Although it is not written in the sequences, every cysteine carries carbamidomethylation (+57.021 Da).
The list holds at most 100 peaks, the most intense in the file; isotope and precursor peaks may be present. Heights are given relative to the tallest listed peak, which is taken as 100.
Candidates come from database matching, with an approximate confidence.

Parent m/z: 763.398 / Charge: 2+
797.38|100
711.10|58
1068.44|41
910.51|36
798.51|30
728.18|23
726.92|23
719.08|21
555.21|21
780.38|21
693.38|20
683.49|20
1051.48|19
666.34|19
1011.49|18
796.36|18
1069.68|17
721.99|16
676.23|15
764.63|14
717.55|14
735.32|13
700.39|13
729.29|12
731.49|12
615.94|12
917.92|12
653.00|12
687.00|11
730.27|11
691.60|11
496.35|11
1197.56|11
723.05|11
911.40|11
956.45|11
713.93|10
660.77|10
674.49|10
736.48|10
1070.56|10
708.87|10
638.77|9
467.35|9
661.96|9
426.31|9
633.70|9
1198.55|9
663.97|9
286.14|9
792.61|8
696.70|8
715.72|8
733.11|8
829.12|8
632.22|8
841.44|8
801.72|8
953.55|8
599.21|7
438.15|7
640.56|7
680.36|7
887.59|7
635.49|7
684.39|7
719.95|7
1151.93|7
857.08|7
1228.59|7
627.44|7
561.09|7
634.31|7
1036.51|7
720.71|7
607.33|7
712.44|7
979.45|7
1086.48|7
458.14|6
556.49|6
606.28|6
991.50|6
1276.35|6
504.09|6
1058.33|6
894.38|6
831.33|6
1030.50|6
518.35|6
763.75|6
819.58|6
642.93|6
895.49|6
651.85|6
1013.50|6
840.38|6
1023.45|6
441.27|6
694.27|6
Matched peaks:
y3 +IQR[Label:13C(6)15N(4)]: 426.31
y4 +E: 555.21
y5 +Q: 683.49
y6 +N: 797.38
y7 +I: 910.51
y8 +T: 1011.49
y9 +G: 1068.44
y10 +E: 1197.56
y11 2+ +S: 642.93
b5: 458.14
y5-NH3: 666.34
y6-NH3: 780.38
y9-NH3: 1051.48
b10-H2O: 953.55
y5 isotope: 684.39
y6 isotope: 798.51
y7 isotope: 911.40
y10 isotope: 1198.55
Possible peptides:
1. LGASEGTINQEIQR[Label:13C(6)15N(4)], probability 99%
PTMs: a heavy SILAC label on R14 | Formula: C56[13C]6H106N16[15N]4O24 | Calculated mass: 1524.7772 Da | Observed mass: 1524.781 Da

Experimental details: Sample origin: Homo sapiens. The sample: strain: RPE-1; material: cell lysate; extract: GFP nanotrap immunoprecipitation; silac channels: GFP (light), GFP-SNX3 (medium), GFP-SNX12 (heavy). The peptides come from proteins digested with trypsin. The spectra come from LTQ Orbitrap Velos, and fragmentation was by CID. Fragment masses are of low resolution, good to about 0.5 m/z.